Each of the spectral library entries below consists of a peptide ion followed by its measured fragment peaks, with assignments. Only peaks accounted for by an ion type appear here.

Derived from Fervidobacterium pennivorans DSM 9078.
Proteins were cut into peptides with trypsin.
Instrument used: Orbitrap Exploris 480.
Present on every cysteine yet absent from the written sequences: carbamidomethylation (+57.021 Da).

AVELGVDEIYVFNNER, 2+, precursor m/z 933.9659
[
ion 120.081: 0.51 <imm F>
ion 143.118: 0.58 <a2>
ion 171.113: 0.78 <b2>
ion 175.119: 0.34 <y1>
ion 300.155: 0.67 <b3>
ion 470.261: 0.18 <b5>
ion 679.316: 0.46 <y5>
ion 778.385: 0.36 <y6>
ion 941.446: 1.00 <y7>
ion 1054.530: 0.42 <y8>
ion 1183.573: 0.31 <y9>
ion 1298.600: 0.90 <y10>
ion 1397.679: 0.22 <y11>
ion 1454.695: 0.75 <y12>
]
Chance of being right: 0.99

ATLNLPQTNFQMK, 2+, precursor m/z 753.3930
[
ion 120.081: 0.16 <imm F>
ion 129.102: 0.55 <y1-H2O>
ion 130.086: 0.09 <y1-NH3>
ion 147.113: 0.15 <y1>
ion 173.092: 0.14 <b2>
ion 268.166: 0.20 <b3-H2O>
ion 329.184: 0.09 <int. TLN>
ion 400.219: 0.16 <b4>
ion 513.303: 0.11 <b5>
ion 744.878: 0.18 <prec-NH3²⁺>
ion 768.374: 0.14 <y6>
ion 976.456: 0.10 <y8-NH3>
ion 993.482: 1.00 <y8>
ion 1106.568: 0.11 <y9>
]
Chance of being right: 0.99

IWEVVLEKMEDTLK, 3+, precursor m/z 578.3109
[
ion 129.102: 1.00 <y1-H2O>
ion 130.086: 0.37 <y1-NH3>
ion 147.113: 0.68 <y1>
ion 159.092: 0.62 <imm W>
ion 272.176: 0.59 <a2>
ion 300.169: 0.27 <b2>
ion 328.185: 0.25 <int. EVV>
ion 361.246: 0.25 <y3>
ion 415.195: 0.34 <int. WEV>
ion 603.329: 0.28 <y10²⁺>
ion 652.861: 0.20 <y11²⁺>
ion 708.376: 0.27 <y12-H2O²⁺>
ion 717.381: 0.40 <y12²⁺>
ion 736.354: 0.36 <y6>
ion 810.422: 0.32 <y13²⁺>
ion 864.450: 0.40 <y7>
ion 993.490: 0.55 <y8>
ion 1106.572: 0.58 <y9>
ion 1205.643: 0.37 <y10>
]
Chance of being right: 0.99

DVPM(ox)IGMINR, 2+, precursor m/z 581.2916
[
ion 175.119: 0.44 <y1>
ion 187.107: 0.40 <a2>
ion 474.246: 1.00 <y8²⁺>
ion 590.306: 0.51 <y5>
ion 703.389: 0.78 <y6>
ion 850.426: 0.28 <y7>
]
Chance of being right: 0.99